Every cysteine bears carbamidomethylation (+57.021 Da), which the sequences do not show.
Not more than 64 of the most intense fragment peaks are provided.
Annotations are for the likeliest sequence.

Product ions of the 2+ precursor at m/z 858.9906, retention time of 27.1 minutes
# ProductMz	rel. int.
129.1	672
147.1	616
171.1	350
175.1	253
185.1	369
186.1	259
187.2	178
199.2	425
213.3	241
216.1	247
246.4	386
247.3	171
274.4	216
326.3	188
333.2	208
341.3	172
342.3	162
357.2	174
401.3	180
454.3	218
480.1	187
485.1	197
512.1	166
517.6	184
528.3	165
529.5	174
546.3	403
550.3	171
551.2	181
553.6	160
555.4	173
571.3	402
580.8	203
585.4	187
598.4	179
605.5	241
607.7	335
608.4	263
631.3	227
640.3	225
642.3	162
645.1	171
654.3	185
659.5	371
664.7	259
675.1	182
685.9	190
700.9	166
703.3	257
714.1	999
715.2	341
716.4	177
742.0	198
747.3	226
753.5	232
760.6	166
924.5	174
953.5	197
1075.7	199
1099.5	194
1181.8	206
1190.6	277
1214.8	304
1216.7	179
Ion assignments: y1 = 147.1; y3 = 333.2; y6 = 546.3; y7 = 659.5; y11 = 1075.7; y12 = 1190.6; b2 = 199.2; y1-H2O = 129.1; y6-H2O = 528.3; a2 = 171.1
ID: VVISKDTTTIIGGVGEK (confidence 99%)
Precursor error: -0.2 ppm; Explained intensity: 23%; Cleavages seen: 7 of 16; From protein: Chaperonin GroEL (groEL, P25750); Location: 323-339; Precursor neutral mass: 1715.967 Da; Order not shown by the fragments: I3-K5, T7-I10, G12-V14, G15-E16

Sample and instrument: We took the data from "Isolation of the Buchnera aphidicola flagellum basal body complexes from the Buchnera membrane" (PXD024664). The specimen is from Buchnera aphidicola str. APS (Acyrthosiphon pisum). Sample conditions: strain: APS (symbiont of Acyrthosiphon pisum); material: Buchnera cells isolated from pea aphids; host: Acyrthosiphon pisum line LSR1, 4th instar. Peptides were produced with trypsin as the protease. For these measurements the instrument was Orbitrap Fusion. Low-resolution MS/MS; allow 0.5 m/z on fragment masses.